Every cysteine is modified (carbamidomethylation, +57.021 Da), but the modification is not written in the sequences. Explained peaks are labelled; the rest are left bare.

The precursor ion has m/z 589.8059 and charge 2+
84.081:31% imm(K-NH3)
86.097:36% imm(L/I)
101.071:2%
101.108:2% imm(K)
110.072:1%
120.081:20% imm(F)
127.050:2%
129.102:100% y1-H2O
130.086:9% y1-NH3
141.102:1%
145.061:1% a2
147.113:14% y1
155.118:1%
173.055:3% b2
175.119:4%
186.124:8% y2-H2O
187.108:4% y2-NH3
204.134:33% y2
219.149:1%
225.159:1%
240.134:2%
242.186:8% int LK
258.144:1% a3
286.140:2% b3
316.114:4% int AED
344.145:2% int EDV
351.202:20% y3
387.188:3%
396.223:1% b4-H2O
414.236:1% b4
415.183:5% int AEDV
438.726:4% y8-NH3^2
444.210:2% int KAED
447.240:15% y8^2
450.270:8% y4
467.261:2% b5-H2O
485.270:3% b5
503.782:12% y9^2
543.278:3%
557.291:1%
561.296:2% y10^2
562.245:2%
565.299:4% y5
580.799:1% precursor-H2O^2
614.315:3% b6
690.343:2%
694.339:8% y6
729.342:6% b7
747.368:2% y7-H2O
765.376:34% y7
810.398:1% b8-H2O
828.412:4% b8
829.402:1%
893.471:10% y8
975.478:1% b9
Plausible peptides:
  GDLKAEDVFGK, 0.99
Mods: none; Elemental formula: C52H83N13O18; Error: -0.6 ppm; Matched intensity: 94%; Backbone bonds with an ion: 10 of 10; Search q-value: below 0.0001; Protein match: Conserved hypothetical cytosolic protein (CCNA_03401, A0A0H3CET9); Protein's organism: Caulobacter vibrioides; Order not shown by the fragments: none

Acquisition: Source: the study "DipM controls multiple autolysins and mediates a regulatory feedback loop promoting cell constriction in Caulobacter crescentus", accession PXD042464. Source organism: Caulobacter vibrioides. Digestion enzyme: trypsin. Fragmentation by HCD; spectra measured on Q Exactive Plus.